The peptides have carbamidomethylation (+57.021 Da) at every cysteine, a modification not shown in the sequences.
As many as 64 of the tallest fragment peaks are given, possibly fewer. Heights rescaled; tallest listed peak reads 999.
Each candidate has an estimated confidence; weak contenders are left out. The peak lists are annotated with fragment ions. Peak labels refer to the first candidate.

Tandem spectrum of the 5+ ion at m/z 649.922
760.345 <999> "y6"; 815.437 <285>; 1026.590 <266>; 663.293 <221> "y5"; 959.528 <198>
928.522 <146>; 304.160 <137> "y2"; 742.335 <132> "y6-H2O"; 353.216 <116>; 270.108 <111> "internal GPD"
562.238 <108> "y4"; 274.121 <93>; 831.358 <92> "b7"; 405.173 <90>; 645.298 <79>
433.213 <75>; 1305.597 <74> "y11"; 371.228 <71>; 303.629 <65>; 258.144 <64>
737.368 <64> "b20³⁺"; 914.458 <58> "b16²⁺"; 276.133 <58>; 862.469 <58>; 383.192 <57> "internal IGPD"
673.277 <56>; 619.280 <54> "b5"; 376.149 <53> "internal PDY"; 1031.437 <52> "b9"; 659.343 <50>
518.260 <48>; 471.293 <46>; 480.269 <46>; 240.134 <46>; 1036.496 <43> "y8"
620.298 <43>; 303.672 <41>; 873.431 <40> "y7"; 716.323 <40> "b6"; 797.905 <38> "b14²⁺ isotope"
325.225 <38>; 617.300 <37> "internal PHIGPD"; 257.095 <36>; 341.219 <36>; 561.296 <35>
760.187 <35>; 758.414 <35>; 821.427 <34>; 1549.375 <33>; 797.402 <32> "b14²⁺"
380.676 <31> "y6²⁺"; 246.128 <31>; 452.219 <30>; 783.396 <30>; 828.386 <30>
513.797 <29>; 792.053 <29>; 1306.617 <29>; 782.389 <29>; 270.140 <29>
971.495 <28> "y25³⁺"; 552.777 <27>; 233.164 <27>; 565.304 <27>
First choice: ADFREPN[Deamidated]AEVPRPIPHIGPDYIPTEEER
Est. probability: 98%
Mods: deamidation on N7
Molecular formula: C144H217N39O47
Intensity explained: 48%
Cleavages seen: 14 of 27
Species: Homo sapiens
Precursor neutral mass: 3244.574 Da
Residues whose order the peaks leave open: A1-F3, R4-E5, A8-E9, V10-I14, P15-H16, G18-D20, E27-R28

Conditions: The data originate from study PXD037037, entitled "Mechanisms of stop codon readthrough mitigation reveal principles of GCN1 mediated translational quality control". Species in the dataset: Caenorhabditis elegans and Homo sapiens. The study examines how metazoan cells clear proteins made by stop codon readthrough into the 3′UTR, involving the BAG6 chaperone complex and the ribosome collision sensor GCN1. Proteomics covers affinity pull-downs (GFP-Trap interactome and mRNA pull-down of a YFP reporter) from C. elegans and samples from human HEK293 cells. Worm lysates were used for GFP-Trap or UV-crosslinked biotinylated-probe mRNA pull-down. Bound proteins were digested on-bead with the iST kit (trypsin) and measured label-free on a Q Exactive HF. Proteins were subjected to digestion with trypsin. Which instrument and fragmentation? Q Exactive HF and HCD.